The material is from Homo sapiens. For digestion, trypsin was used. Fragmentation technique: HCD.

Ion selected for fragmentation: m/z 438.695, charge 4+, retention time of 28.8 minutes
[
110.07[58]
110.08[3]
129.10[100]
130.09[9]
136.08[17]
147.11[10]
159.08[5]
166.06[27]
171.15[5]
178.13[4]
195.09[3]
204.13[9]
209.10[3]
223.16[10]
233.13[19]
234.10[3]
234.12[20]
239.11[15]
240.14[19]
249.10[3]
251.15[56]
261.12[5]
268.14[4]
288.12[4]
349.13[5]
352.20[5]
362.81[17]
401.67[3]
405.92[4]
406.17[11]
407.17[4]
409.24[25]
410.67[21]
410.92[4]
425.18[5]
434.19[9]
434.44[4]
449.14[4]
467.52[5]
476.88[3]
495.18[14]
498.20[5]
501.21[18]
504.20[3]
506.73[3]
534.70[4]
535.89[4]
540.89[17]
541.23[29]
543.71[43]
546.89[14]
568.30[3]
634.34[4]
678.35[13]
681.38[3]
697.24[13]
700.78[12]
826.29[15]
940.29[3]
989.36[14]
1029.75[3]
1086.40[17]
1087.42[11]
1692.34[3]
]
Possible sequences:
* IHTGEKPYEC[Carbamidomethyl]SN[Deamidated]C[Carbamidomethyl]R - very strong, 98%
Modifications: carbamidomethylation on C10, deamidation on N12 and carbamidomethylation on C13; Theoretical neutral mass: 1750.7403 Da; Matched intensity: 48%; Protein match: Zinc finger protein 569 (ZNF569, Q5MCW4); Position in protein: 207-220; Organism: Homo sapiens; Precursor neutral mass: 1750.751 Da; Order not shown by the fragments: G4-K6, C10-R14
Interpreted peaks: 110.07 [imm H], 251.15 [b2], 543.71 [y8(2+)], 233.13 [int PY-CO], 501.21 [y12(3+)], 136.08 [imm Y], 1086.40 [y8], 826.29 [y6], 239.11 [int HT], 989.36 [y7], 495.18 [y7(2+)], 546.89 [y13(3+)], 697.24 [y5], 700.78 [y11(2+)], 223.16 [a2], 434.19 [prec-H2O(4+)], 159.08 [int TG], 261.12 [int PY], 352.20 [b3], 425.18 [int HTGE], 467.52 [y11(3+)], 349.13 [y5(2+)], 434.44 [prec-NH3(4+)], 534.70 [y8-H2O(2+)], 288.12 [int TGE]